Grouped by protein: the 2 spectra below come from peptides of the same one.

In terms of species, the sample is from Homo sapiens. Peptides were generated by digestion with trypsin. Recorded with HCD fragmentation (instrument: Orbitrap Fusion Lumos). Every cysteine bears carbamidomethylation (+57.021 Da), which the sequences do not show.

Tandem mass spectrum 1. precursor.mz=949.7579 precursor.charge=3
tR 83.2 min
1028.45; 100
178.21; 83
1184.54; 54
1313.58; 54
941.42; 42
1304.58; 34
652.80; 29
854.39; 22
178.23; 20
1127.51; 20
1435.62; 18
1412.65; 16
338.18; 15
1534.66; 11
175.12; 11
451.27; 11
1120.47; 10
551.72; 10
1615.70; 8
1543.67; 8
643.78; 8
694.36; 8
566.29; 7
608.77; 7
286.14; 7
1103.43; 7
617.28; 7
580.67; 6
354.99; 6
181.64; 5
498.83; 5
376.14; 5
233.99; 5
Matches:
1) DK[GG]AQETMDSLAMVEGVSSCQDLYR (confidence 0.99)
Fragment ions: 175.12 y1 | 286.14 int VEG | 338.18 y2 | 451.27 y3 | 551.72 b9-H2O++ | 566.29 y4 | 617.28 b10++ | 643.78 b11-H2O++ | 652.80 b11++ | 694.36 y5 | 854.39 y6 | 941.42 y7 | 1028.45 y8 | 1103.43 b9-NH3 | 1120.47 b9 | 1127.51 y9 | 1184.54 y10 | 1304.58 b11 | 1313.58 y11 | 1412.65 y12 | 1435.62 b12 | 1534.66 b13 | 1543.67 y13

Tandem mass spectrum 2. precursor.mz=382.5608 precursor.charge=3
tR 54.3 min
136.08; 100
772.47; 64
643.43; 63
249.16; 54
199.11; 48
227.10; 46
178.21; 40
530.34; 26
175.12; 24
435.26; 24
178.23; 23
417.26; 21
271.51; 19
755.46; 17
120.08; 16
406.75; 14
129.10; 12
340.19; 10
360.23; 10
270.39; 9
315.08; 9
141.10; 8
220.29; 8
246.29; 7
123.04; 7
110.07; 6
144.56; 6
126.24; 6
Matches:
1) IYPELLK[GG]R (confidence 0.99)
Fragment ions: 136.08 Y immonium | 175.12 y1 | 199.11 int PE-CO | 227.10 int PE | 249.16 a2 | 340.19 int PEL | 417.26 y2 | 435.26 y6++ | 530.34 y3 | 643.43 y4 | 772.47 y5

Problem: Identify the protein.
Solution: Dynein axonemal assembly factor 5 (DNAAF5, Q86Y56).

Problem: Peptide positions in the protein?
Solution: DKAQETMDSLAMVEGVSSCQDLYR (537-560), IYPELLKR (744-751).

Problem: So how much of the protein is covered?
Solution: The peptides include 32 of the 855 residues of the protein (4%).